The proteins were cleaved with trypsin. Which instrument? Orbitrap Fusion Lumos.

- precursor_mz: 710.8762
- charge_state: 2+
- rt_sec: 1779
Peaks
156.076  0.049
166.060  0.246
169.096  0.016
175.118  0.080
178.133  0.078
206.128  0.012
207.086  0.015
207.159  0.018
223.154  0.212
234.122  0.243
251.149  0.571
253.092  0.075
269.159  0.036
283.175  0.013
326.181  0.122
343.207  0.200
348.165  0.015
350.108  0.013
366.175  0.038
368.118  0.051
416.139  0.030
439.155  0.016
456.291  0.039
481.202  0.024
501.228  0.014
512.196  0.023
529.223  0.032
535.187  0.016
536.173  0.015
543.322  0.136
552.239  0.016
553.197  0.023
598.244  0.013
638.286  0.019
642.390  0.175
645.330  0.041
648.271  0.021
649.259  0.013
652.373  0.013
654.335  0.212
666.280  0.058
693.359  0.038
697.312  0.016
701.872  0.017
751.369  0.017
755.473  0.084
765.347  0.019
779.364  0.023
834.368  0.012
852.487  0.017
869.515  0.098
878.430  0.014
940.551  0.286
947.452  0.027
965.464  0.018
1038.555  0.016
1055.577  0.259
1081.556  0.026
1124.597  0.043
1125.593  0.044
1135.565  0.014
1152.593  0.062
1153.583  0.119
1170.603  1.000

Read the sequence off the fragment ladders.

For precursor m/z 710.8762 and charge 2+: neutral mass 1419.738 Da.

y ions, from the C-terminus, starting at water plus a proton (19.018):
y1 175.118: +156.100 = R
y3 343.207: +168.089 = a gap, perhaps A + P
y4 456.291: +113.084 = L/I
y5 543.322: +87.031 = S
y6 642.390: +99.068 = V
y7 755.473: +113.083 = L/I
y8 869.515: +114.042 = N
y9 940.551: +71.036 = A
y10 1055.577: +115.026 = D
y11 1170.603: +115.026 = possibly D
Last y ion to MH+: 250.14 = a gap, perhaps H + L/I

b ladder, starting at 1.007 for a proton, read from the N-terminus:
b2 251.149: +250.142 = a gap, perhaps H + L/I
b3 366.175: +115.026 = possibly D
b4 481.202: +115.027 = D
b5 552.239: +71.037 = A
b6 666.280: +114.041 = N
b7 779.364: +113.084 = L/I
b8 878.430: +99.066 = V
b9 965.464: +87.034 = S

What the steps support is [gap 250.142][gap 115.026]DANLVSL[gap 168.089]R; they leave the rest open. Leu and Ile weigh the same, so both are written L.

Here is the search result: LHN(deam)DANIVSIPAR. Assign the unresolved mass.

LH weighs 250.143, for the gap of 250.142.
N(deam) weighs 115.027, for the gap of 115.026.
PA weighs 168.090, for the gap of 168.089.
Calculated mass 1419.747 Da; observed 1419.738 Da.

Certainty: 0.99
Annotation:
169.096  int(PA)
175.118  y1
223.154  a2
251.149  b2
253.092  int(HN(deam))
326.181  y3-NH3
343.207  y3
348.165  b3-H2O
366.175  b3
368.118  int(HN(deam)D)
416.139  int(N(deam)DAN)
439.155  int(HN(deam)DA)
456.291  y4
481.202  b4
543.322  y5
552.239  b5
638.286  a6
642.390  y6
645.330  y12-H2O^2+
648.271  b6-H2O
649.259  b6-NH3
654.335  y12^2+
666.280  b6
701.872  p-H2O^2+
751.369  a7
755.473  y7
779.364  b7
852.487  y8-NH3
869.515  y8
878.430  b8
940.551  y9
947.452  b9-H2O
965.464  b9
1038.555  y10-NH3
1055.577  y10
1152.593  y11-H2O
1153.583  y11-NH3
1170.603  y11